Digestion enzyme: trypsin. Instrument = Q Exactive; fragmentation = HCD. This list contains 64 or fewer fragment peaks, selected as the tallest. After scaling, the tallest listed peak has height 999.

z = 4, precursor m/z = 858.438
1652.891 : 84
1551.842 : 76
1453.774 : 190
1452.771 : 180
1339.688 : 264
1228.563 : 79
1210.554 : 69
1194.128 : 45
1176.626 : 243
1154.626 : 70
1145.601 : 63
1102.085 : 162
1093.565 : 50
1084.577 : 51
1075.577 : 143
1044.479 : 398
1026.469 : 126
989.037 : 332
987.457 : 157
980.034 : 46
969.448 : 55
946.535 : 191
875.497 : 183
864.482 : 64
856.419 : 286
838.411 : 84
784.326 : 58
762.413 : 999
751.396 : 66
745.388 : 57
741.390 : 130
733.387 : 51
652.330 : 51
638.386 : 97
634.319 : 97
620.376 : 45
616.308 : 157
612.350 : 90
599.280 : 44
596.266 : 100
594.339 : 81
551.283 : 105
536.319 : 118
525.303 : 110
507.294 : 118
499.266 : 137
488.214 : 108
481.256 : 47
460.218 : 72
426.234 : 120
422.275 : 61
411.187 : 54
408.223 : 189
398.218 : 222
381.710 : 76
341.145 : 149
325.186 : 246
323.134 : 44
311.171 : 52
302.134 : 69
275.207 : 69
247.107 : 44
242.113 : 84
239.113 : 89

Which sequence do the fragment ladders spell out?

Precursor record: m/z 858.438 | charge 4+ | neutral mass 3429.723 Da.

Starting from water plus a proton (19.018), the y series reads from the C-terminus:
y2 275.207: +256.189 = a mass that would fit K + K
y3 422.275: +147.068 = F
y4 536.319: +114.044 = N
y6 762.413: +226.094 = a mass that would fit E + P
y7 875.497: +113.084 = L/I
y8 946.535: +71.038 = A
y9 1075.577: +129.042 = E
y10 1176.626: +101.049 = T
y11 1339.688: +163.062 = Y
y12 1452.771: +113.083 = L/I
y13 1551.842: +99.071 = V
y14 1652.891: +101.049 = T
Delta mass, final y ion to intact peptide (MH+): 1777.84 = an open gap

b ladder (N-terminus first), start = proton (1.007):
b? 398.218: +397.211 = an open gap
b? 499.266: +101.048 = T
b? 612.350: +113.084 = L/I
b? 741.390: +129.040 = E
b? 856.419: +115.029 = D
b? 987.457: +131.038 = M
b? 1044.479: +57.022 = G
b? 1228.563: +184.084 = a mass that would fit P + S

Between the cleavages of b 1228.563 and y 1652.891, by the precursor mass: 550.28 = an open gap

These steps get as far as {397.211}TLEDMG{184.084}{550.28}TVLYTEAL{226.094}NF{256.189}, leaving the gaps open. I and L are not distinguished.

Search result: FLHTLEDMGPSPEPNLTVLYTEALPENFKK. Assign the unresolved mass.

FLH accounts for the 397.211 gap (calc. 397.211).
PS accounts for the 184.084 gap (calc. 184.085).
PEPNL accounts for the 550.28 gap (calc. 550.275).
PE accounts for the 226.094 gap (calc. 226.095).
KK accounts for the 256.189 gap (calc. 256.190).
Its calculated mass is 3429.717 Da, and the precursor gives 3429.723.

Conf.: 0.99
Ions assigned: 239.113: int(HT), 242.113: int(GPS), 275.207: y2, 302.134: int(TEA), 323.134: int(EPN-H2O), 325.186: int(PNL), 341.145: int(EPN), 381.710: y6++, 398.218: b3, 411.187: int(PSPE), 422.275: y3, 426.234: int(PNLT), 481.256: b4-H2O, 488.214: int(PENF), 499.266: b4, 525.303: int(PNLTV), 536.319: y4, 551.283: int(PEPNL), 594.339: b5-H2O, 612.350: b5, 616.308: int(PENFK), 638.386: int(PNLTVL), 652.330: int(PEPNLT), 741.390: b6, 745.388: y6-NH3, 762.413: y6, 838.411: b7-H2O, 856.419: b7, 875.497: y7, 946.535: y8, 969.448: b8-H2O, 980.034: y17-H2O++, 987.457: b8, 989.037: y17++, 1026.469: b9-H2O, 1044.479: b9, 1075.577: y9, 1093.565: y19-NH3++, 1102.085: y19++, 1145.601: y20++, 1176.626: y10, 1194.128: y21++, 1210.554: b11-H2O, 1228.563: b11, 1339.688: y11, 1452.771: y12, 1453.774: y12 isotope, 1551.842: y13, 1652.891: y14